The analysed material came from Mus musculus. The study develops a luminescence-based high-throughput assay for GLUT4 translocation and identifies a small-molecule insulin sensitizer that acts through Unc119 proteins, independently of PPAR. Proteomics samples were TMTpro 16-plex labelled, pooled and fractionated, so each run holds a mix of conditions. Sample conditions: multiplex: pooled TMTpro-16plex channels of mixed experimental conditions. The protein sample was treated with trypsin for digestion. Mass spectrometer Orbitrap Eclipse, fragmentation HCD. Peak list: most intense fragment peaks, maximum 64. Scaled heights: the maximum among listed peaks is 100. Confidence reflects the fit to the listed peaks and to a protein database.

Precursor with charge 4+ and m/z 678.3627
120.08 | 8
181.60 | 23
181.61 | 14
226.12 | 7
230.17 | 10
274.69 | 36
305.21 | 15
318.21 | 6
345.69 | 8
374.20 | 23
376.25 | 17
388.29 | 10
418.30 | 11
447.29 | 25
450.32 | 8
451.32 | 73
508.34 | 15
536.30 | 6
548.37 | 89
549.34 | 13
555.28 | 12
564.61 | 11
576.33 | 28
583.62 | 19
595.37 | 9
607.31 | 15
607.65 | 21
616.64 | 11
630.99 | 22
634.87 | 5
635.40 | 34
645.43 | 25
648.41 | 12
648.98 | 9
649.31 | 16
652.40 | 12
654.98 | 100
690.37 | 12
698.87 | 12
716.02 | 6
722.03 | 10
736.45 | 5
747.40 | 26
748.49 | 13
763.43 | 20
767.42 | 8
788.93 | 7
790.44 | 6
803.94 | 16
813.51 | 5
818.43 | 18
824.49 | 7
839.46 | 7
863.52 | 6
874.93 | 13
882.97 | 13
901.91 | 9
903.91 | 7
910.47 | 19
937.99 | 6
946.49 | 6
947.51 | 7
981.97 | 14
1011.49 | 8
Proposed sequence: (tmtpro)-AAENGAQSAPLPLEGVDISPK(tmtpro) with a calcium ion in place of two protons (+37.947 Da) (unlocalised)
Confidence: 0.90
From protein: Peptidyl-prolyl cis-trans isomerase FKBP4 (Fkbp4, P30416); Location: 8-28; Neutral mass: 2709.422 Da
Annotation: y_2++ 274.69 | tag ion 305.21 | y_3++ 318.21 | b_1 376.25 | b_2 447.29 | y_1 451.32 | y_2 548.37 | b_3 576.33 | y_3 635.40 | b_4 690.37 | y_10++ 698.87 | b_5 747.40 | y_4 748.49 | a_6 790.44 | y_12++ 803.94 | b_6 818.43 | y_13++ 839.46 | y_5 863.52 | y_14++ 882.97 | y_15-H2O++ 937.99 | b_7 946.49